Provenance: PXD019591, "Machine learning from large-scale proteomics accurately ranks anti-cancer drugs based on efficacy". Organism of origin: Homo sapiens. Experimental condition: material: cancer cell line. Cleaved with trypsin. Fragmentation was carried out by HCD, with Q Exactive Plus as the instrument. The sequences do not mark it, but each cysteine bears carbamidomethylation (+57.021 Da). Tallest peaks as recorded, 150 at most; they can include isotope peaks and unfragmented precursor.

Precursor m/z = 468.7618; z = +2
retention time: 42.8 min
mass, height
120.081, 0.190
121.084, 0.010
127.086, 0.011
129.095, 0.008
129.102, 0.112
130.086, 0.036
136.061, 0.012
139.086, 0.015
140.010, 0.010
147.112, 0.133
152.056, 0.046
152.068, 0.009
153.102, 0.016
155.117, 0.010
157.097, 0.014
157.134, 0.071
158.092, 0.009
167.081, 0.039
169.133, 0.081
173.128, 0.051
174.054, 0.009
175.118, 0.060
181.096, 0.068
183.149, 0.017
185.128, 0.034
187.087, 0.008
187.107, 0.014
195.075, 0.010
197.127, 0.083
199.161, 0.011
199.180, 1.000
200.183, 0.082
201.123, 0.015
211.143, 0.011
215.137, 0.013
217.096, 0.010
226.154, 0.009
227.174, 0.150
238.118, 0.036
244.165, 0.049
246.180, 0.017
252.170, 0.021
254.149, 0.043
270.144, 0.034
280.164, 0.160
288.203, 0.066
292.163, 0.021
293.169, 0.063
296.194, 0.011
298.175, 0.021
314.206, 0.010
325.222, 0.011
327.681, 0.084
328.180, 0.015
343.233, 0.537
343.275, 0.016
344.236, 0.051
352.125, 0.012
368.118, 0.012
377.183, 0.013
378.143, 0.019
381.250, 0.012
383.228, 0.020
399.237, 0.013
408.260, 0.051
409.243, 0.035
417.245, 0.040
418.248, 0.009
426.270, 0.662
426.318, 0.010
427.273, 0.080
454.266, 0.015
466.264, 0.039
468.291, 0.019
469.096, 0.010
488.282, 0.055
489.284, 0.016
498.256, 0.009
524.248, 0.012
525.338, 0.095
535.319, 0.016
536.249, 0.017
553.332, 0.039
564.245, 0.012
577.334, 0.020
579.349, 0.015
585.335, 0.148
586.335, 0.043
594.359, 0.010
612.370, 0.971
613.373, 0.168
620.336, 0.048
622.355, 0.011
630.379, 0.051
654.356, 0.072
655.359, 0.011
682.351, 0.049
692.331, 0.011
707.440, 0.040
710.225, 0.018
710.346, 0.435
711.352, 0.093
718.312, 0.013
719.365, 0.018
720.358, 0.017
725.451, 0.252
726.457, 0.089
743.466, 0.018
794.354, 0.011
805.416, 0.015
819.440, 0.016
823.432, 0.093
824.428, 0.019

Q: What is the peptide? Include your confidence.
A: IISVT(ph)PVK
Confidence: 99%
Close rivals: none found

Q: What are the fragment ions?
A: 129.102 is y1-18 | 130.086 is y1-17 | 147.112 is y1 | 169.133 is internal PV-28 | 173.128 is internal IS-28 | 187.107 is internal SV | 197.127 is internal PV | 199.180 is a2 | 200.183 is a2 iso1 | 201.123 is internal IS | 227.174 is b2 | 246.180 is y2 | 296.194 is b3-18 | 314.206 is b3 | 325.222 is y3-18 | 343.233 is y3 | 344.236 is y3 iso1 | 368.118 is internal SVT(ph) | 378.143 is internal VT(ph)P | 426.270 is y4-98 | 427.273 is y4-98 iso1 | 524.248 is y4 | 525.338 is y5-98 | 612.370 is y6-98 | 613.373 is y6-98 iso1 | 692.331 is y6-18 | 710.346 is y6 | 711.352 is y6 iso1 | 725.451 is y7-98 | 726.457 is y7-98 iso1 | 805.416 is y7-18 | 823.432 is y7 | 824.428 is y7 iso1